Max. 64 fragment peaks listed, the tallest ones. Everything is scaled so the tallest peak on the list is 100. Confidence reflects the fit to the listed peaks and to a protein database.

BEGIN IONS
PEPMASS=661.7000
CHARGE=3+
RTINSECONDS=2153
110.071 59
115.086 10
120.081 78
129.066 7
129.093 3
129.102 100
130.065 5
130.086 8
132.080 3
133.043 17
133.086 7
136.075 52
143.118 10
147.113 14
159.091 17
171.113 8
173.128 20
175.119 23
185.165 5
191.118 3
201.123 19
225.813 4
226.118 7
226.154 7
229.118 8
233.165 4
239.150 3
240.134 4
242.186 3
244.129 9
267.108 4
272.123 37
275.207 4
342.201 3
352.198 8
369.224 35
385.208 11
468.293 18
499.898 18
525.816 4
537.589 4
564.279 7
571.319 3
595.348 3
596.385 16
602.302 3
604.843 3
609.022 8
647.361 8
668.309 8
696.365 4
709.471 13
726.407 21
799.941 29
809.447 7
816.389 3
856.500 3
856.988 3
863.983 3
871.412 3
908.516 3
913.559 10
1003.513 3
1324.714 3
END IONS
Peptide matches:
  (carb)-DLLFKDSAHGFLKVPPR (prob. 99%)
Modifications: carbamylation on the N-terminus; Monoisotopic mass: 1982.0738 Da; Error: +2.2 ppm; Matched intensity: 47%; Backbone bonds with an ion: 13 of 16; Source protein: Serotransferrin (TF, P02787); Position in protein: 311-327; Taxon: Homo sapiens; Neutral mass: 1982.078 Da; Residues the ladder does not order: K5-D6, S7-A8
Peak annotations: imm. H = 110.07 | imm. F = 120.08 | y1 = 175.12 | internal LK = 242.19 | a2 = 244.13 | b2 = 272.12 | y3-NH3 = 352.20 | y3 = 369.22 | b3 = 385.21 | y4 = 468.29 | y9^2 = 525.82 | b10^2 = 564.28 | y5 = 596.39 | y11^2 = 604.84 | y16^3 = 609.02 | y6 = 709.47 | y13^2 = 726.41 | y14^2 = 799.94 | y8 = 913.56

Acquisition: Taxon: Homo sapiens. Sample conditions: material: urine; clinical group: healthy; extract: protein fraction (ultrafiltration retentate, digested); fraction: fraction 7-9; method: LC-MS/MS, Q Exactive. Peptides were fragmented with HCD.